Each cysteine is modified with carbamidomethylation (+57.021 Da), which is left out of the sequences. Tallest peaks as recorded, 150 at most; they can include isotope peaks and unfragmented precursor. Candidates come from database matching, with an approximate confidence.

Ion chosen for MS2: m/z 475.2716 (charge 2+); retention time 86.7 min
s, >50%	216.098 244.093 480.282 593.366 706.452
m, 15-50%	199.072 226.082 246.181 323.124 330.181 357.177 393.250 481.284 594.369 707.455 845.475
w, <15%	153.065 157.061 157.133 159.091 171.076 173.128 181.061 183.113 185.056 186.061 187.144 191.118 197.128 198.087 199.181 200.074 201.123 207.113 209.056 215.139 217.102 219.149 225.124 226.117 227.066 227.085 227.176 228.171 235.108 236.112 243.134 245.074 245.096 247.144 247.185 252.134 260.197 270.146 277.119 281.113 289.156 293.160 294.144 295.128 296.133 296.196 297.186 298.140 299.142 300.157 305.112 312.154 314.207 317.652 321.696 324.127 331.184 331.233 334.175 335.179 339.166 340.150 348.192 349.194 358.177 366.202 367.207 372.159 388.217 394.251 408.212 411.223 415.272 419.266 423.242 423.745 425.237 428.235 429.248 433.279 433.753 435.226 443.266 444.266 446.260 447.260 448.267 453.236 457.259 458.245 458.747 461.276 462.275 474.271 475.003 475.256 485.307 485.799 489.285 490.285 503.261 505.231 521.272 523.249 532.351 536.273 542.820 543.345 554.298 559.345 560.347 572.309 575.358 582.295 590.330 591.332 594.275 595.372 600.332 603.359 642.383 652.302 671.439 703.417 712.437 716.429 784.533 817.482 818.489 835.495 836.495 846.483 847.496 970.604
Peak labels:
593.37 → y5
480.28 → y4
706.45 → y6
244.09 → b2
216.10 → a2
246.18 → y2
226.08 → b2-H2O
707.46 → y6+i
594.37 → y5+i
393.25 → y3
357.18 → b3
330.18 → internal ISF-H2O
481.28 → y4+i
348.19 → internal ISF
235.11 → internal SF
199.18 → internal II-CO
447.26 → internal ISFV
835.50 → y7
334.18 → internal SFV
215.14 → internal EI-CO
227.18 → internal II
314.21 → internal IIS
227.07 → b2-NH3
340.15 → b3-NH3
461.28 → internal IISF
217.10 → a2+i
296.20 → internal IIS-H2O
836.50 → y7+i
245.10 → b2+i
817.48 → y7-H2O
201.12 → internal IS
207.11 → internal SF-CO
394.25 → y3+i
228.17 → y2-H2O
219.15 → internal FV-CO
331.18 → internal ISF-H2O+i
358.18 → b3+i
595.37 → y5+2i
575.36 → y5-H2O
462.28 → y4-H2O
247.19 → y2+i
339.17 → b3-H2O
349.19 → internal ISF+i
173.13 → internal IS-CO
243.13 → internal EI
448.27 → internal ISFV+i
297.19 → y5²⁺
183.11 → internal IS-H2O
453.24 → b4-NH3
225.12 → internal EI-H2O
227.09 → b2-H2O+i
818.49 → y7-H2O+i
335.18 → internal SFV+i
247.14 → internal FV
236.11 → internal SF+i
Top hit: NEIISFVK, firm, 99%
Mods: none | Formula: C44H72N10O13 | Calculated mass: 948.5280 Da | Error: +0.6 ppm | Explained intensity: 67% | Protein: Methionine--tRNA ligase (metG, O67298) | Position in protein: 191-198 | Protein's organism: Aquifex aeolicus | Residues whose order the peaks leave open: V7-K8

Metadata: The sample comes from Aquifex aeolicus. Sample conditions: strain: VF5; material: cells; medium: SME mineral medium with H2/CO2 and thiosulfate; time: late exponential phase; extract: soluble fraction. Digestion was done with trypsin. Note that the data were acquired on Q Exactive with HCD fragmentation.